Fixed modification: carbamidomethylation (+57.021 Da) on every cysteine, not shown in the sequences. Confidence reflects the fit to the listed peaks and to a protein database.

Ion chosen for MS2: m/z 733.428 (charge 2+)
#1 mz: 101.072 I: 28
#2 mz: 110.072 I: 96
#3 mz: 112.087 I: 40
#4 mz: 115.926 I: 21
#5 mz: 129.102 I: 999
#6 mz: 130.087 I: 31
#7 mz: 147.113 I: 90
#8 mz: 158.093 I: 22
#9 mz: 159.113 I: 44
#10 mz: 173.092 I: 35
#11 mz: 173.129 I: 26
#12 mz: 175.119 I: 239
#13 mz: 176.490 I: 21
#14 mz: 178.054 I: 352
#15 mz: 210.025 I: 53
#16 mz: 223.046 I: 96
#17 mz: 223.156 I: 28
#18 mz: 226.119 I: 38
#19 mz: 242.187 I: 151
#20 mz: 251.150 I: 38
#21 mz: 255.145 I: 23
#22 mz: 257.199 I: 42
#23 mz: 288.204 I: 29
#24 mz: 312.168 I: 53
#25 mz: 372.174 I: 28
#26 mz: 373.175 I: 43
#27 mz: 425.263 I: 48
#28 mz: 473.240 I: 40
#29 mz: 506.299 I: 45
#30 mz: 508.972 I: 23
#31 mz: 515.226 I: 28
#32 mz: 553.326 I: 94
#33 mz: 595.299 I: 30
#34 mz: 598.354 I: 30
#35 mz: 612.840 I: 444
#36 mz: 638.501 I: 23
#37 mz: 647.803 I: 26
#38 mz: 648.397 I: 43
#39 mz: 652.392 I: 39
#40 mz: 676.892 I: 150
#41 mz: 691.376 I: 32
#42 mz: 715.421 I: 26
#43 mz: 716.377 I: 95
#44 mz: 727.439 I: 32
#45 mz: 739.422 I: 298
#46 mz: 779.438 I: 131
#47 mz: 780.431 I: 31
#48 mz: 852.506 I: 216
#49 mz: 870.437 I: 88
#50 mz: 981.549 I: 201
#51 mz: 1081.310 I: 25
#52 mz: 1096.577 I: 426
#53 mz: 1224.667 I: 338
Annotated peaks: {"612.840": "y10^2", "1096.577": "y9", "1224.667": "y10", "739.422": "y6", "175.119": "y1", "852.506": "y7", "981.549": "y8", "242.187": "b2", "676.892": "y11^2", "110.072": "imm H", "553.326": "y4", "425.263": "y3", "373.175": "int. KDE", "257.199": "int. KK", "112.087": "imm R-NH3", "652.392": "y5", "251.150": "int. HI", "727.439": "b6", "288.204": "y2", "101.072": "imm Q", "223.156": "int. HI-CO", "158.093": "y1-NH3"}
Putative peptide: LKKDEISVQHIR - very high, 99%
Molecular formula: C64H112N20O19; Intensity explained: 54%; Protein: Tetratricopeptide repeat protein 19, mitochondrial (TTC19, Q6DKK2); Position in protein: 350-361; Order taken from the database: none

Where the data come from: Sample organism: Homo sapiens. Experimental condition: material: liver tissue; method: LC-MS/MS, Q Exactive HF. Enzymatic digestion was performed using trypsin. The data were collected using HCD fragmentation.